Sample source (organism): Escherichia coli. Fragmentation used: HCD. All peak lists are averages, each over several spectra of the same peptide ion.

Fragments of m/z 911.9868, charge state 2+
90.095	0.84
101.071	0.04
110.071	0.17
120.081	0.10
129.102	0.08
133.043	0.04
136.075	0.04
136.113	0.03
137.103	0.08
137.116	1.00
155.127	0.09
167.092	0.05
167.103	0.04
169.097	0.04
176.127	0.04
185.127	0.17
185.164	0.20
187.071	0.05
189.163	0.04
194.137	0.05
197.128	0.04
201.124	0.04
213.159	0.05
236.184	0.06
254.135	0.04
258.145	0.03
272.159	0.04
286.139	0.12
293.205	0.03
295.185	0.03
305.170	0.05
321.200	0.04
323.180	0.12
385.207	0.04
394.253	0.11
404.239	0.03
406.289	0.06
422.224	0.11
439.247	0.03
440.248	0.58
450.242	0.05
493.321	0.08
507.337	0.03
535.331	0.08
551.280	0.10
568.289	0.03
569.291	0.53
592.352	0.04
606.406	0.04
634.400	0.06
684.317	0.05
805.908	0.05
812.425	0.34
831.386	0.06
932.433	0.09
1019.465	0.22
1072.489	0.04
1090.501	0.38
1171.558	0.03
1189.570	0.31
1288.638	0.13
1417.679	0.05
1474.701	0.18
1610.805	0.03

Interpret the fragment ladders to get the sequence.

The precursor, m/z 911.9868 with charge state 2+, has neutral mass 1821.959 Da.

y series, C-terminal residue first, counted from water plus a proton (19.018):
y1 185.127: +166.109 = R(+10.01)
y2 272.159: +87.032 = S
y4 440.248: +168.089 = a gap consistent with A + P
y5 569.291: +129.043 = E
y6 684.317: +115.026 = D
y7 831.386: +147.069 = F
y8 932.433: +101.047 = T
y9 1019.465: +87.032 = S
y10 1090.501: +71.036 = A
y11 1189.570: +99.069 = V
y12 1288.638: +99.068 = V
y13 1417.679: +129.041 = E
y14 1474.701: +57.022 = G
y15 1610.805: +136.104 = K(+8.01)
From the last y ion to the intact peptide (MH+): 212.16 = a gap consistent with L/I + V

b ladder, starting at 1.007 for a proton, read from the N-terminus:
b2 213.159: +212.152 = a gap consistent with L/I + V
b? 406.289: +193.130 = a stretch that the mass alone does not identify
b? 535.331: +129.042 = E
b? 634.400: +99.069 = V

Partial sequence: {212.152}K[Label:13C(6)15N(2)]GEVVASTFDE{168.089}SR[Label:13C(6)15N(4)].

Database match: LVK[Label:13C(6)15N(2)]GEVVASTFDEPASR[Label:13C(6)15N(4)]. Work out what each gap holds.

- LV: calculated 212.152, observed 212.152
- PA: calculated 168.090, observed 168.089
Whole peptide: calculated 1821.959 Da, measured 1821.959.

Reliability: 99%
Fragment ions: 185.13 -> y1, 272.16 -> y2, 440.25 -> y4, 569.29 -> y5, 684.32 -> y6, 831.39 -> y7, 932.43 -> y8, 1019.47 -> y9, 1090.50 -> y10, 1189.57 -> y11, 1288.64 -> y12, 1417.68 -> y13, 1474.70 -> y14, 1610.81 -> y15, 805.91 -> y15 2+, 213.16 -> b2, 406.29 -> b4, 535.33 -> b5, 634.40 -> b6, 551.28 -> y5-H2O, 1072.49 -> y10-H2O, 1171.56 -> y11-H2O, 185.16 -> a2, 507.34 -> a5, 606.41 -> a6, 169.10 -> internal PA, 187.07 -> internal GE, 194.14 -> internal K[Label:13C(6)15N(2)]G, 236.18 -> internal VK[Label:13C(6)15N(2)], 258.15 -> internal VAS, 286.14 -> internal GEV, 293.21 -> internal VK[Label:13C(6)15N(2)]G, 305.17 -> internal K[Label:13C(6)15N(2)]GE-H2O, 323.18 -> internal K[Label:13C(6)15N(2)]GE, 385.21 -> internal GEVV, 120.08 -> imm F